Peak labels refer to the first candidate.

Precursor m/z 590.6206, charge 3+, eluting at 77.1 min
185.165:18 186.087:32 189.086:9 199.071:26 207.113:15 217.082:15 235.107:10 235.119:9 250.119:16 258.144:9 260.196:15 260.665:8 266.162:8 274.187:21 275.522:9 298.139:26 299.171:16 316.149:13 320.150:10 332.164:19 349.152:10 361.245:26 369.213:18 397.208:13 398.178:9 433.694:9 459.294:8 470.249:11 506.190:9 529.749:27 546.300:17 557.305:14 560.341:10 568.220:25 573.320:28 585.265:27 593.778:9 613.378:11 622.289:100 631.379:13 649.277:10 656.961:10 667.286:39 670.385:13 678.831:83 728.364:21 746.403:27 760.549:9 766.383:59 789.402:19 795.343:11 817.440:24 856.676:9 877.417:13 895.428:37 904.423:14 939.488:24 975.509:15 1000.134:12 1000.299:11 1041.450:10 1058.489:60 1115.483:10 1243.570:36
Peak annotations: y2+ at 260.196, y5+ at 459.294, y6+ at 560.341, y7+ at 631.379, y8+ at 746.403, y9+ at 817.440, y11+ at 975.509, b2+ at 235.119, b5+ at 568.220, b6+ at 667.286, b7+ at 795.343, b7++ at 398.178, b8++ at 433.694, b6-H2O+ at 649.277
ID: HPM(ox)DAVQASADATGAALK (99%)
Elemental formula: C73H120N22O27S | Calculated monoisotopic mass: 1768.8414 Da | Precursor error: -0.8 ppm | Explained intensity: 18% | Bonds covered: 11 of 17 | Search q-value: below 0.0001 | Source protein: Heterodisulfide reductase, subunit A/hydrogenase, delta subunit, putative (CT0867, Q8KE25) | Position in protein: 499-516 | Observed mass: 1768.840 Da
Apparently also in the isolation window: ESVVIGQYEGYRNEK, 3+, precursor 590.96. Ions: b2+ at 217.082, b3+ at 316.149, y4+ at 546.300, y6+ at 766.383, y7+ at 895.428, y8+ at 1058.489, y10+ at 1243.570

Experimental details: Biological source: Chlorobaculum tepidum TLS. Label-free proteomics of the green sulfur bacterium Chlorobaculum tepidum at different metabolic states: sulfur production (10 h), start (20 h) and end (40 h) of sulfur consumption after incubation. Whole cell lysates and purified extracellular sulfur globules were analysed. Recorded for this sample: material: whole cell lysate; time: 20 hours post incubation. Digest: trypsin. Fragmentation was carried out by HCD.